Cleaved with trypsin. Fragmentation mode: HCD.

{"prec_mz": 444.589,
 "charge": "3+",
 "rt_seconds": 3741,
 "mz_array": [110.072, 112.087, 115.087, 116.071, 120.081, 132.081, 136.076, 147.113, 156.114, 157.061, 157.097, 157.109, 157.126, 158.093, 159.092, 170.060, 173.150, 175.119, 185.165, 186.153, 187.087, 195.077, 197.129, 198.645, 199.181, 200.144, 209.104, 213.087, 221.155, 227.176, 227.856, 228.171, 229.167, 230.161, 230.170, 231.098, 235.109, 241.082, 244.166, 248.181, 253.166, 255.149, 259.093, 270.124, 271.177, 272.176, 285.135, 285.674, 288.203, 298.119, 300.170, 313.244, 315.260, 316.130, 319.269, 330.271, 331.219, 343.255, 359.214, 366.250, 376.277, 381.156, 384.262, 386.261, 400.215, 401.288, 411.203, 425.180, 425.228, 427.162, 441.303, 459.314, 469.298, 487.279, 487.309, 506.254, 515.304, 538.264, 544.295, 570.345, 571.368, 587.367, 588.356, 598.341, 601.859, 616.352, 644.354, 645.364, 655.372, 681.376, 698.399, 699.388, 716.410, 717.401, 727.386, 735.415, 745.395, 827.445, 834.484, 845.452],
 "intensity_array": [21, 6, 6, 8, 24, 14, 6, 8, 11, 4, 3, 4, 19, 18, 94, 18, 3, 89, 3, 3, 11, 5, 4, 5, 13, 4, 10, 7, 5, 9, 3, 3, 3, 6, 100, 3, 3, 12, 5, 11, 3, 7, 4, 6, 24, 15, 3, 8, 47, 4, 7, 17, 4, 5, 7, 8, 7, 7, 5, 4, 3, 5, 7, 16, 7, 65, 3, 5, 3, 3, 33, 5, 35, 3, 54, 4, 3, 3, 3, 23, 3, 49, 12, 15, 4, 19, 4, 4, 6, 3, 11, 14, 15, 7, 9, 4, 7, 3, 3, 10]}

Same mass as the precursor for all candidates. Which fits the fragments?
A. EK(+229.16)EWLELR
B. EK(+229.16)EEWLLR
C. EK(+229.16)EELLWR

B (EK(+229.16)EEWLLR).

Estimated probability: 99%
Ions assigned: 175.119 y1; 288.203 y2; 401.288 y3; 587.367 y4; 716.410 y5; 845.452 y6; 601.859 y7²⁺; 487.309 b2; 616.352 b3; 745.395 b4; 157.109 y1-H2O; 158.093 y1-NH3; 271.177 y2-NH3; 384.262 y3-NH3; 570.345 y4-NH3; 285.674 y4-NH3²⁺; 698.399 y5-H2O; 699.388 y5-NH3; 827.445 y6-H2O; 469.298 b2-H2O; 598.341 b3-H2O; 727.386 b4-H2O; 459.314 a2; 588.356 a3; 717.401 a4; 199.181 LL-CO internal; 227.176 LL internal; 231.098 EE-CO internal; 241.082 EE-H2O internal; 259.093 EE internal; 272.176 WL-CO internal; 298.119 EW-H2O internal; 300.170 WL internal; 316.130 EW internal; 112.087 imm(R-NH3); 159.092 imm(W); 230.170 tag ion